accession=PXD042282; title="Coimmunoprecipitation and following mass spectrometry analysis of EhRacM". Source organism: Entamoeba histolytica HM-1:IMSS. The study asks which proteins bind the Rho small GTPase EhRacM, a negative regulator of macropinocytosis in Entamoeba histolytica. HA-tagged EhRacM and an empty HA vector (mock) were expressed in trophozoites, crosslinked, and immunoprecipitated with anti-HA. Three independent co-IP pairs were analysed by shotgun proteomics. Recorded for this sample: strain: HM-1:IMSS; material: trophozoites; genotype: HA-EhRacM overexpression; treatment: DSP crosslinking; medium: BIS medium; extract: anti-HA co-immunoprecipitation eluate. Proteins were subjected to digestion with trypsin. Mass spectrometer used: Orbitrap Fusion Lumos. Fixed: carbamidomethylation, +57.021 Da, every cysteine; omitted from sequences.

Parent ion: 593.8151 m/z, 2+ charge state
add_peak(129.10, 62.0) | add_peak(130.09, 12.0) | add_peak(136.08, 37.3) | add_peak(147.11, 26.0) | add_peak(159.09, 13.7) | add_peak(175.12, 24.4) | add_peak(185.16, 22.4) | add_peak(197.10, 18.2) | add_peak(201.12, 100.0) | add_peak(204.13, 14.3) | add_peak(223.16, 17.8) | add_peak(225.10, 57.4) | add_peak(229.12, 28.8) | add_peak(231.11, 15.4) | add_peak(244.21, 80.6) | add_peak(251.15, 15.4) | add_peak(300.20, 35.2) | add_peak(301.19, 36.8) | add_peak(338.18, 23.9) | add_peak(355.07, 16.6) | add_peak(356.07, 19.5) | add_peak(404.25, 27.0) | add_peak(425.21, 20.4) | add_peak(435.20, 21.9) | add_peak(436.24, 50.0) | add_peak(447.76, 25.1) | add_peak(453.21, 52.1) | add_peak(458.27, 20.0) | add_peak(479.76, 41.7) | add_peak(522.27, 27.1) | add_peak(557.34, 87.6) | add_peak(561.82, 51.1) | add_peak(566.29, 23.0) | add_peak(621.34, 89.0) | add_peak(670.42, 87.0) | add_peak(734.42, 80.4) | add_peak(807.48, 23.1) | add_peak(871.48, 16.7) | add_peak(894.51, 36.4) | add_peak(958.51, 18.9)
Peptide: DISHIVSM[Oxidation]LR (99%)
Modified residues: oxidation on M8
Formula: C50H87N15O16S
Calculated monoisotopic mass: 1185.6176 Da
Mass error: -1.6 ppm
Intensity explained: 66%
Bonds covered: 6 of 9
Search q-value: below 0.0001
Measured neutral mass: 1185.616 Da
Ion assignments:
add_peak(129.10, 62.0) n/a | add_peak(130.09, 12.0) n/a | add_peak(136.08, 37.3) n/a | add_peak(147.11, 26.0) n/a | add_peak(159.09, 13.7) n/a | add_peak(175.12, 24.4) y1 | add_peak(185.16, 22.4) n/a | add_peak(197.10, 18.2) n/a | add_peak(201.12, 100.0) a2 | add_peak(204.13, 14.3) n/a | add_peak(223.16, 17.8) n/a | add_peak(225.10, 57.4) n/a | add_peak(229.12, 28.8) b2 | add_peak(231.11, 15.4) n/a | add_peak(244.21, 80.6) n/a | add_peak(251.15, 15.4) n/a | add_peak(300.20, 35.2) n/a | add_peak(301.19, 36.8) n/a | add_peak(338.18, 23.9) internal ISH | add_peak(355.07, 16.6) n/a | add_peak(356.07, 19.5) n/a | add_peak(404.25, 27.0) y7-CH4SO++ | add_peak(425.21, 20.4) a4 | add_peak(435.20, 21.9) b4-H2O | add_peak(436.24, 50.0) y7++ | add_peak(447.76, 25.1) y8-CH4SO++ | add_peak(453.21, 52.1) b4 | add_peak(458.27, 20.0) y4-CH4SO | add_peak(479.76, 41.7) y8++ | add_peak(522.27, 27.1) y4 | add_peak(557.34, 87.6) y5-CH4SO | add_peak(561.82, 51.1) p-CH4SO++ | add_peak(566.29, 23.0) b5 | add_peak(621.34, 89.0) y5 | add_peak(670.42, 87.0) y6-CH4SO | add_peak(734.42, 80.4) y6 | add_peak(807.48, 23.1) y7-CH4SO | add_peak(871.48, 16.7) y7 | add_peak(894.51, 36.4) y8-CH4SO | add_peak(958.51, 18.9) y8